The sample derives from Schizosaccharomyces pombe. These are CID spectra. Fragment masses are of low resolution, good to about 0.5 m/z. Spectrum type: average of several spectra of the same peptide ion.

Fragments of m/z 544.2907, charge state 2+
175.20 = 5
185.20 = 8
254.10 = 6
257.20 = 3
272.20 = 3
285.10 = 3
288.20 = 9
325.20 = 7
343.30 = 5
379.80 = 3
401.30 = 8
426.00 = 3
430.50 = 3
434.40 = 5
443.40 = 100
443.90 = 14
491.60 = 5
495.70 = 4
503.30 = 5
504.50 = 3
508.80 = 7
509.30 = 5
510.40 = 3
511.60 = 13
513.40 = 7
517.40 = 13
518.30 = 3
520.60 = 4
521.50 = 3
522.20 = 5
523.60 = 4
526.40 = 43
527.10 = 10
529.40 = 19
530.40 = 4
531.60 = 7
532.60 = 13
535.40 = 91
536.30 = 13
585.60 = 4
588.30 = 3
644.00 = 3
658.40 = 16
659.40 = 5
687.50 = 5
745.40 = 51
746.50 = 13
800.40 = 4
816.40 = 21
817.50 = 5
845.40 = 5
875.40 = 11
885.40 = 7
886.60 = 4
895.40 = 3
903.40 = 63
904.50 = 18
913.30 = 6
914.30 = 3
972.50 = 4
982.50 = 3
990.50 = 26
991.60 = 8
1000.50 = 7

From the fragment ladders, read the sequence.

Neutral mass 1086.567 Da (precursor m/z 544.2907, 2+).

y series read C-terminus first; origin at water plus a proton (19.018):
y1 175.20: +156.18 = R
y2 288.20: +113.00 = L/I
y3 401.30: +113.10 = L/I
y4 529.40: +128.10 = K/Q
y5 658.40: +129.00 = E
y6 745.40: +87.00 = S
y7 816.40: +71.00 = A
y8 903.40: +87.00 = S
y9 990.50: +87.10 = S
From: last y ion; to: whole peptide (MH+); difference: 97.07 = P

b series from the N-terminal end, starting value H+ (1.007):
b2 185.20: +184.19 = tentatively A + L/I, or P + S, order unknown
b3 272.20: +87.00 = S
b4 343.30: +71.10 = A
b? 800.40: +457.10 = residues not identified by this step
From the last b ion to the whole peptide (MH+, less water): 269.16 = tentatively L/I + R, order unknown

PSSASEQLLR, calculated mass 1086.567 Da, is the peptide that was matched. The mass differences alone cannot distinguish L from I or K from Q.

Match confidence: 0.99
Annotation:
- y8-H2O^2+, 443.40
- p-H2O^2+, 535.40
- y8, 903.40
- y6, 745.40
- y9, 990.50
- y7, 816.40
- y4, 529.40
- y8 iso1, 904.50
- y5, 658.40
- y6 iso1, 746.50
- y2, 288.20
- y3, 401.30
- b2, 185.20
- y9 iso1, 991.60
- b4-H2O, 325.20
- b3-H2O, 254.10
- y1, 175.20
- y5 iso1, 659.40
- b4, 343.30
- y7 iso1, 817.50
- b8, 800.40
- y4 iso1, 530.40
- y9-H2O, 972.50
- b9-H2O, 895.40
- b3, 272.20